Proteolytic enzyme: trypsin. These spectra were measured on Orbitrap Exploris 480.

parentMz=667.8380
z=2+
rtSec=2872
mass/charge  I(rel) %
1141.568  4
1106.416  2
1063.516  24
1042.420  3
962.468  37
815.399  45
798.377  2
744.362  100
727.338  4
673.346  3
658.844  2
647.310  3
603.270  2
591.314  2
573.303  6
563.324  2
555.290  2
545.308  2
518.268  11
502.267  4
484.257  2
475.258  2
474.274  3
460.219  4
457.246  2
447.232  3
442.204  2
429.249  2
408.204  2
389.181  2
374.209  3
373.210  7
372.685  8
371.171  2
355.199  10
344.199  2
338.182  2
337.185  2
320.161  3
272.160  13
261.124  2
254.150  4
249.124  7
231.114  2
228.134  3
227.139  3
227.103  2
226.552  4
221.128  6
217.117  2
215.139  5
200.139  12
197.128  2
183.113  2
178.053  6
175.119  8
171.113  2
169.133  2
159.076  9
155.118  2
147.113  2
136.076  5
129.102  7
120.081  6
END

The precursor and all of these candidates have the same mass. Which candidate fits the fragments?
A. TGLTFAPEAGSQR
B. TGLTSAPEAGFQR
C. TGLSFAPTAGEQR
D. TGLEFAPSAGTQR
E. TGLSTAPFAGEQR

A fits best. Tally of matched b and y ions: 14 for A, 6 for B, 4 for C, 4 for D and 4 for E.

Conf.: very strong, 99%
Interpreted peaks: [(120.081, "Imm-F"), (159.076, "b2"), (171.113, "internal GL"), (175.119, "y1"), (197.128, "internal LT-18"), (215.139, "internal LT"), (221.128, "internal TF-28"), (227.103, "internal PE"), (231.114, "internal TF-18"), (249.124, "internal TF"), (254.150, "b3-18"), (272.160, "b3"), (320.161, "internal TFA"), (355.199, "b4-18"), (372.685, "y7^2"), (373.210, "b4"), (408.204, "y8^2"), (447.232, "y4"), (502.267, "b5-18"), (518.268, "y5"), (573.303, "b6-18"), (591.314, "b6"), (647.310, "y6"), (727.338, "y7-17"), (744.362, "y7"), (798.377, "y8-17"), (815.399, "y8"), (962.468, "y9"), (1063.516, "y10")]